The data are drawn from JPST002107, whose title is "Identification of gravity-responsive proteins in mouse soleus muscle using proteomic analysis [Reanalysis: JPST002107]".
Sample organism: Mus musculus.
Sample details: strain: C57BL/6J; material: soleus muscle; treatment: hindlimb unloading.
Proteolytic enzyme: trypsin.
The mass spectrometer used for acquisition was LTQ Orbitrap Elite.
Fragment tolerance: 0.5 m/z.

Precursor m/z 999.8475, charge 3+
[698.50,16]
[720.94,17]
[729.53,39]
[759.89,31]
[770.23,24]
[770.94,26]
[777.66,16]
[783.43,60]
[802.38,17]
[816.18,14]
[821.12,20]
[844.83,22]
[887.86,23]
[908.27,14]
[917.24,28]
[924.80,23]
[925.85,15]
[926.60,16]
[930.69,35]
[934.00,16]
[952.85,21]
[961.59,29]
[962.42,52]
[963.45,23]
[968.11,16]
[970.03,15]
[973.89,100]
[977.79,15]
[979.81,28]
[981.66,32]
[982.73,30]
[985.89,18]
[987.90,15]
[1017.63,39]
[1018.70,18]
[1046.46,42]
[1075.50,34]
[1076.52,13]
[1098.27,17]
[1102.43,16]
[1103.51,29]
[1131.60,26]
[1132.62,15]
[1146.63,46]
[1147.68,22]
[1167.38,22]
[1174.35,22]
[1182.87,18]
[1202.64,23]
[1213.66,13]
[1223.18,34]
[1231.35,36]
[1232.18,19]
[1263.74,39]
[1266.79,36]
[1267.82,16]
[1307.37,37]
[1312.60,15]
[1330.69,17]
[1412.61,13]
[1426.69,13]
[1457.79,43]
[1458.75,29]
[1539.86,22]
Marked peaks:
y10: 1017.63
b20^2: 1075.50
y11: 1131.60
y12: 1202.64
y10 M+1: 1018.70
y13: 1330.69
b17^2: 934.00
y11 M+1: 1132.62
y13-H2O: 1312.60
b27^2 or y14-NH3: 1426.69
Peptide matches: {"(+43.01)-KDQTPGKGTLEDQIIQANPALEAFGNAK": "outside chance, 15%", "K(+43.01)DQTPGKGTLEDQIIQANPALEAFGNAK": "outside chance, 15%", "something unlisted": "favoured, 70%"}
Positional isomers that this scan does not fully resolve.
Observed mass: 2996.521 Da